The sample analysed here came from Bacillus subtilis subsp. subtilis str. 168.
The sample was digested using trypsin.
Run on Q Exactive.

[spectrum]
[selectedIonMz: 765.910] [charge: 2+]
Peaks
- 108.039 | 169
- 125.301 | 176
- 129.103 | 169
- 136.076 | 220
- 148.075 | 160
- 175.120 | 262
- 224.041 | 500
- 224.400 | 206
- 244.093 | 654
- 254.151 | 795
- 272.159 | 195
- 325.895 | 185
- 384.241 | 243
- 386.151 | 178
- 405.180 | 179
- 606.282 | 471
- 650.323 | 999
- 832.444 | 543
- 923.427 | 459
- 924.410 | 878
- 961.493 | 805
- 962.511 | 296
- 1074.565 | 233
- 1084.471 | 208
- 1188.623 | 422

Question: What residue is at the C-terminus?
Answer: Arginine (R).

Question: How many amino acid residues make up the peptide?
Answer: 14 residues long.

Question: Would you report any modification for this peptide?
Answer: No modifications to list.

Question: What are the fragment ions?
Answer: y1 +R 175.12 | y5 606.28 | y7 +LI 832.44 | y8 +E 961.49 | y9 +L 1074.57 | y10 +N 1188.62 | b3 +ASI 272.16 | b3-H2O 254.15

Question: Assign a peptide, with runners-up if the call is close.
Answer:
* ASIANLELINETSR 99%

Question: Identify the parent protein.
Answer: Uncharacterized protein YtrP (ytrP, O34325), residues 264 to 277.

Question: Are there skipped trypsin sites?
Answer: No.

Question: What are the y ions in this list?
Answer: y1, y5, y7, y8, y9 and y10.

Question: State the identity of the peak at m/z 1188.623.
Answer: The ion observed at m/z 1188.623 is y10. It represents the last 10 residues (NLELINETSR), charge 1+.